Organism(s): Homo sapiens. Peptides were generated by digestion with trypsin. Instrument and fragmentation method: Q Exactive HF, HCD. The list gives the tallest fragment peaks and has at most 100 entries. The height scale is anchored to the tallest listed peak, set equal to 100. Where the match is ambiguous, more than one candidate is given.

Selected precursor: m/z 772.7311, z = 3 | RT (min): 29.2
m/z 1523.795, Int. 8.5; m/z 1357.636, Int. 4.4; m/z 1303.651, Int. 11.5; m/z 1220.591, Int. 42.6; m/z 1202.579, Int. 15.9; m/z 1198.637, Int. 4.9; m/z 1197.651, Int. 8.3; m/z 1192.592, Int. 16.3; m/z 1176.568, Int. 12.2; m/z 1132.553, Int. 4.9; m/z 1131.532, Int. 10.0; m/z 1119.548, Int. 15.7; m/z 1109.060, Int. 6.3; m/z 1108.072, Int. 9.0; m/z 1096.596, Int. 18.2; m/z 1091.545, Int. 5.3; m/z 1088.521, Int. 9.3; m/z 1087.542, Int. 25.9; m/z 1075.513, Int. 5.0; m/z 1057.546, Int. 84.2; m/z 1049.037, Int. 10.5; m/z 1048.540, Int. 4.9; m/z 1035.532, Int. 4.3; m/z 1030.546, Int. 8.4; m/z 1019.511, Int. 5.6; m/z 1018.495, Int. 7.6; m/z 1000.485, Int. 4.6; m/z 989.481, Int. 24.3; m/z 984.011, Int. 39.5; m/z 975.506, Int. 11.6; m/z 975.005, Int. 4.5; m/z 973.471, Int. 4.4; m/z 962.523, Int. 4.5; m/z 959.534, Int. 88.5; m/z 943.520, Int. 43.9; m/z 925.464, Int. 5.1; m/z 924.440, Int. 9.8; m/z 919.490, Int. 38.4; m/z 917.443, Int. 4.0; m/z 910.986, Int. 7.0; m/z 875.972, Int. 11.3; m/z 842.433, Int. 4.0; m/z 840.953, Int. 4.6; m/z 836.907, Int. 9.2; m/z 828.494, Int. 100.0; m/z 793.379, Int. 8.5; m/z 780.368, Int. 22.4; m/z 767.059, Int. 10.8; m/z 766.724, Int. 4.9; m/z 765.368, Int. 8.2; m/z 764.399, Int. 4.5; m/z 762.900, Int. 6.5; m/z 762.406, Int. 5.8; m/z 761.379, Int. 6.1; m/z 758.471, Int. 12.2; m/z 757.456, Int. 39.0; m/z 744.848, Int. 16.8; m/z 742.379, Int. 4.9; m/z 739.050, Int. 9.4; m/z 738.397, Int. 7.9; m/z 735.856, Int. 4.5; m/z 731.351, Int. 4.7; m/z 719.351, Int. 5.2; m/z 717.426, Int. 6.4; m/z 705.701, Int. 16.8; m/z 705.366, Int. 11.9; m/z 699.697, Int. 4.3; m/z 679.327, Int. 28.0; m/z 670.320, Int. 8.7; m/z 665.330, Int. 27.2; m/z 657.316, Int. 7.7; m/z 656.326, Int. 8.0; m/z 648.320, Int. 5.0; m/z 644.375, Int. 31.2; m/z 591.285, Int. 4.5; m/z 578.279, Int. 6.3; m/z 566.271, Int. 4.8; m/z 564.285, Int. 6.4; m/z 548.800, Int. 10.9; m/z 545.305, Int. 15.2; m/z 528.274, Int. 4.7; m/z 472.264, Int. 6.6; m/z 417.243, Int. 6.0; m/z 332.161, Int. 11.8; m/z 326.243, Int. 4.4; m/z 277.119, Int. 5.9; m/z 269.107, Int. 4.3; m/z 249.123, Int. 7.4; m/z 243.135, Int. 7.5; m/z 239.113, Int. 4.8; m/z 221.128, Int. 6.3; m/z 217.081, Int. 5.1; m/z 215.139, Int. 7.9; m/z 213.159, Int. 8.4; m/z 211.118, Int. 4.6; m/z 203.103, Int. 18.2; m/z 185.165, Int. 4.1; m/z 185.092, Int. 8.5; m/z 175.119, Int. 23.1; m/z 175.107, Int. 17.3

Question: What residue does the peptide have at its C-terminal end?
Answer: Arginine [R].

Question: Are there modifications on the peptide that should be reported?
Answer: No, there is none to report.

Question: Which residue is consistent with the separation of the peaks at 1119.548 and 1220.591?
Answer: Gap of 101.043 observed, consistent with residue mass 101.048 for threonine (T).

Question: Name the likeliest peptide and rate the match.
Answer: TTFESARPTQTHMALVQLER [99%]

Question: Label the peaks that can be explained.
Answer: 175.107 is a2; 175.119 is y1; 185.092 is b2-H2O; 185.165 is int LV-CO; 203.103 is b2; 211.118 is int TH-CO; 213.159 is int LV; 215.139 is int LE-CO; 217.081 is int ES; 221.128 is int TF-CO; 239.113 is int TH; 243.135 is int LE; 249.123 is int TF; 269.107 is int HM; 277.119 is int FE; 332.161 is b3-H2O; 417.243 is y3; 528.274 is y4-NH3; 545.305 is y4; 548.800 is y9²⁺; 644.375 is y5; 670.320 is b12-H2O²⁺; 679.327 is b12²⁺; 705.366 is y12-NH3²⁺; 739.050 is y19³⁺; 744.848 is b13²⁺; 757.456 is y6; 762.406 is y13²⁺; 766.724 is precursor-H2O³⁺; 767.059 is precursor-NH3³⁺; 780.368 is b14²⁺; 793.379 is b7; 828.494 is y7; 836.907 is b15²⁺; 875.972 is y15²⁺; 919.490 is y16²⁺; 959.534 is y8; 973.471 is b9-H2O; 975.005 is y17-H2O²⁺; 975.506 is y17-NH3²⁺; 984.011 is y17²⁺; 1048.540 is y18-H2O²⁺; 1049.037 is y18-NH3²⁺; 1057.546 is y18²⁺; 1091.545 is a10; 1096.596 is y9; 1108.072 is y19²⁺; 1119.548 is b10; 1192.592 is a11; 1197.651 is y10; 1202.579 is b11-H2O; 1220.591 is b11; 1523.795 is y13